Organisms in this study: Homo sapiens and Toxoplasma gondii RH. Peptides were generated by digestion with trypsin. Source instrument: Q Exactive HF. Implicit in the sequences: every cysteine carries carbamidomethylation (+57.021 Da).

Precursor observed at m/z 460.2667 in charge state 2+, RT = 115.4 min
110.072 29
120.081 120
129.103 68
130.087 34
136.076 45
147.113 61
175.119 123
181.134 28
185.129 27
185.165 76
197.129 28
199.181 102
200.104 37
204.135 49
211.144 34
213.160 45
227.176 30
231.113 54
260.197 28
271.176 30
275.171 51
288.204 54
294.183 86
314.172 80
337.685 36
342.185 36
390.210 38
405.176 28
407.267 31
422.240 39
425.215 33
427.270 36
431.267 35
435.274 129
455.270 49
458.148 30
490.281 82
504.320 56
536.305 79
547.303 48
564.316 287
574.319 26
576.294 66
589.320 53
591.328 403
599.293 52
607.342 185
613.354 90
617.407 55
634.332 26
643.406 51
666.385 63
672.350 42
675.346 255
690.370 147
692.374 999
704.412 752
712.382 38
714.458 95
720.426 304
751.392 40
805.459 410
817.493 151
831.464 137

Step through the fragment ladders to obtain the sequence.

Neutral precursor mass: 918.519 Da, from m/z 460.2667 at charge 2+.

y ladder as read from the C-terminus, with water plus a proton (19.018) as the base:
y1 147.113: +128.095 = K
y2 294.183: +147.070 = F
y3 407.267: +113.084 = L/I
y4 536.305: +129.038 = E
y5 607.342: +71.037 = A
y6 720.426: +113.084 = L/I
Interval from the last y ion to the full peptide (MH+): 199.10 = a gap that may be A + Q (this step gives no order)

Combined: <gap 199.10>LAELFK. These steps give only the mass of each gap. I and L are not distinguished.

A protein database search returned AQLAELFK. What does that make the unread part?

199.10 Da is AQ, whose residues add up to 199.096.
The peptide's calculated mass is 918.517 Da.

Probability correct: 0.99
Fragment annotation: 720.426 -> y6+, 607.342 -> y5+, 831.464 -> y7-NH3+, 120.081 -> imm. F, 294.183 -> y2+, 536.305 -> y4+, 129.103 -> y1-H2O+, 147.113 -> y1+, 200.104 -> b2+, 130.087 -> y1-NH3+, 407.267 -> y3+
Probable second peptide in the scan: VLLTMIAR, 2+, precursor 458.79. Ions: 175.119 -> y1+, 213.160 -> b2+, 490.281 -> y4+, 591.328 -> y5+, 704.412 -> y6+, 817.493 -> y7+